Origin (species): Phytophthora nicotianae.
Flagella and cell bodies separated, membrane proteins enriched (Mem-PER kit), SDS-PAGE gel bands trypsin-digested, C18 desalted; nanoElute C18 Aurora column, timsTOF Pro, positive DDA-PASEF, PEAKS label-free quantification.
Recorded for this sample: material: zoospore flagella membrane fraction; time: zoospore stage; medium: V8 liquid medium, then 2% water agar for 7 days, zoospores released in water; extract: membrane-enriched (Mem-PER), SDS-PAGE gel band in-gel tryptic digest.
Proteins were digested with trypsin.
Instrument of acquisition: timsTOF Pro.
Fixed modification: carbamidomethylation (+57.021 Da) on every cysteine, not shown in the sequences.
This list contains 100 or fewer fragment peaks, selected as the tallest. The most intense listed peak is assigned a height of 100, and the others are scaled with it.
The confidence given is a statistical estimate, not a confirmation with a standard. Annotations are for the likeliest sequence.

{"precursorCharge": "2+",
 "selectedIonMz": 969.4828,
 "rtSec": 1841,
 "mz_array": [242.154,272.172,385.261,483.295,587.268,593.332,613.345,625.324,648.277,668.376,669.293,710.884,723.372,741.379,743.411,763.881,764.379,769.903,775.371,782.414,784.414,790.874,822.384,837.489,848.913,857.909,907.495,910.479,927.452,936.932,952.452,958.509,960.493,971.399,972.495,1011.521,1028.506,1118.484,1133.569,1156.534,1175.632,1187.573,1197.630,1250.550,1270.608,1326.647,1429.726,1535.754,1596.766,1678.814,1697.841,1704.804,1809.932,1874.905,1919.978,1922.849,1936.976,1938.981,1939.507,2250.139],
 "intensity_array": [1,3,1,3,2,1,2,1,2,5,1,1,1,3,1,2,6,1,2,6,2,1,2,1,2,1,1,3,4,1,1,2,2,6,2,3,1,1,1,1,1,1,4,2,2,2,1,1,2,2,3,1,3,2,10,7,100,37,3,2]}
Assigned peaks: y(7) 782.414 | y(6) 668.376 | b(7) 927.452 | y(8) 910.479 | b(4) 483.295 | b(6) 741.379 | y(2) 272.172 | y(9) 1011.521 | precursor-H2O 2+ 960.493 | y(14)-H2O 1678.814 | b(10) 1270.608 | y(11) 1326.647 | y(14) 2+ 848.913 | b(6)-H2O 723.372 | b(2) 242.154 | y(3) 385.261 | b(8) 1028.506
Peptide call: LQQLEEWTQNPADIPR
Confidence in the match: very likely, 90%
Modified residues: none
Precursor error: -6.8 ppm
Share of listed intensity explained: 16%
Order not shown by the fragments: L1-Q2, Q3-L4, P11-D13, P15-R16